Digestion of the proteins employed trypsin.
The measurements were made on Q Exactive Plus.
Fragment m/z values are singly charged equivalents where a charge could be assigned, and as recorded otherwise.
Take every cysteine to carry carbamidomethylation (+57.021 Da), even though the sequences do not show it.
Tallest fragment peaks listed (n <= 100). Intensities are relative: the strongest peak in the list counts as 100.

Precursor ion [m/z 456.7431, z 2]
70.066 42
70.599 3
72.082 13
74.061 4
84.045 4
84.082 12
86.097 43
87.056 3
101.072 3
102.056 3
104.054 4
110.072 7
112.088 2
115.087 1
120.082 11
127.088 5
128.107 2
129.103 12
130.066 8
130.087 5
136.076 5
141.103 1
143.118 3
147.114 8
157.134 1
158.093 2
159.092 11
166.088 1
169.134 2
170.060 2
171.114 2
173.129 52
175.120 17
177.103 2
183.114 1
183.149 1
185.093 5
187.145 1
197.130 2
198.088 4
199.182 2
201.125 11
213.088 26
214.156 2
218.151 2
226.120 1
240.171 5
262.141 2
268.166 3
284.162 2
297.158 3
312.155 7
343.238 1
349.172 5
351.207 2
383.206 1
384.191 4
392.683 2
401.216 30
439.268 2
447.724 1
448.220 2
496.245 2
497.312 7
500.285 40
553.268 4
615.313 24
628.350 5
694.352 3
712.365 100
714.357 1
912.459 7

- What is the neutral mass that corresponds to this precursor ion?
  Subtract 1.00728 from the m/z and multiply the result by 2: 911.472 Da.

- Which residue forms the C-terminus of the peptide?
  Arginine, written R.

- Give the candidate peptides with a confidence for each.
  SLPDVPER [99%]

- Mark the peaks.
  175.120 y1; 401.216 y3; 500.285 y4; 615.313 y5; 712.365 y6; 201.125 b2; 158.093 y1-NH3; 383.206 y3-H2O; 384.191 y3-NH3; 694.352 y6-H2O; 183.114 b2-H2O; 173.129 a2; 169.134 internal VP-CO; 185.093 internal PD-CO; 197.130 internal VP; 213.088 internal PD; 312.155 internal PDV; 70.066 imm(P); 72.082 imm(V); 84.045 imm(E-H2O); 86.097 imm(L/I); 102.056 imm(E); 112.088 imm(R-NH3)

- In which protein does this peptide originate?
  Phosphopantetheinyl transferase (EGK68_19990, A0A427KH50), residues 218 to 225 (other genes whose proteins hold it: 8).

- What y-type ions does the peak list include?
  y1, y3, y4, y5 and y6.

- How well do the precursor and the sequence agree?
  The m/z calculates to 456.7429, so the error is +0.4 ppm.